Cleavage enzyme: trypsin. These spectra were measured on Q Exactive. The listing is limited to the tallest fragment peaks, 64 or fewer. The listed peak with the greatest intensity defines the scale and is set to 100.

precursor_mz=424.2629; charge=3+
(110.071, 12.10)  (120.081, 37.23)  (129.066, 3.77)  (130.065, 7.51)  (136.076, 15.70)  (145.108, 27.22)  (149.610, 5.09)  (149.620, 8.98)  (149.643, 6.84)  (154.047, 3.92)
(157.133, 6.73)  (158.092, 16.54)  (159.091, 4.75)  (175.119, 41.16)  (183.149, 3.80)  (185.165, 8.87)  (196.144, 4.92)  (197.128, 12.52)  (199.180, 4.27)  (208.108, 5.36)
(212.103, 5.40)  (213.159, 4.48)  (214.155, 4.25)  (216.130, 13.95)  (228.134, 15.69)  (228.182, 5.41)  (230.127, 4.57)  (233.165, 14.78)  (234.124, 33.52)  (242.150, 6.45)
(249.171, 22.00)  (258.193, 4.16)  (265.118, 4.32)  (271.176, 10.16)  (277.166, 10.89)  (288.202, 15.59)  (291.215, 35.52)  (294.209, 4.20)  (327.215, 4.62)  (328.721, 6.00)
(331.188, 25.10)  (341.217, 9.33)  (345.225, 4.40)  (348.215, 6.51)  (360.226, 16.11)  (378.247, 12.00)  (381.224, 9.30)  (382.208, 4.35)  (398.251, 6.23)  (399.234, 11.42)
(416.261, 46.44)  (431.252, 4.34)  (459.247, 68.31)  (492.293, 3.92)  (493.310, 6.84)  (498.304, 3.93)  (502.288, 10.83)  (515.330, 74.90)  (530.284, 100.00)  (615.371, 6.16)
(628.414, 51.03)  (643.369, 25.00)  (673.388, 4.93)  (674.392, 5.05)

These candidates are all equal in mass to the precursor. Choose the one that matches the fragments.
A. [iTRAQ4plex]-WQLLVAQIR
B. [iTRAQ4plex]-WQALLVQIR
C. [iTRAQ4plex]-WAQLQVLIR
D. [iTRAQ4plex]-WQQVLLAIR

Option B, [iTRAQ4plex]-WQALLVQIR. Matched b and y fragment ions: 5 for A, 9 for B, 6 for C and 4 for D.

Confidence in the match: confident, 99%
Interpreted peaks:
whole tag 145.108
y1-NH3+ 158.092
imm. W 159.091
y1+ 175.119
int(LV-CO) 185.165
int(LV) 213.159
int(QI-CO) 214.155
int(VQ) 228.134
int(QI) 242.150
y2-NH3+ 271.176
y2+ 288.202
b1+ 331.188
int(LVQ) 341.217
y3-H2O+ 398.251
y3-NH3+ 399.234
y3+ 416.261
a2+ 431.252
b2+ 459.247
y4-NH3+ 498.304
a3+ 502.288
y4+ 515.330
b3+ 530.284
a4+ 615.371
y5+ 628.414
b4+ 643.369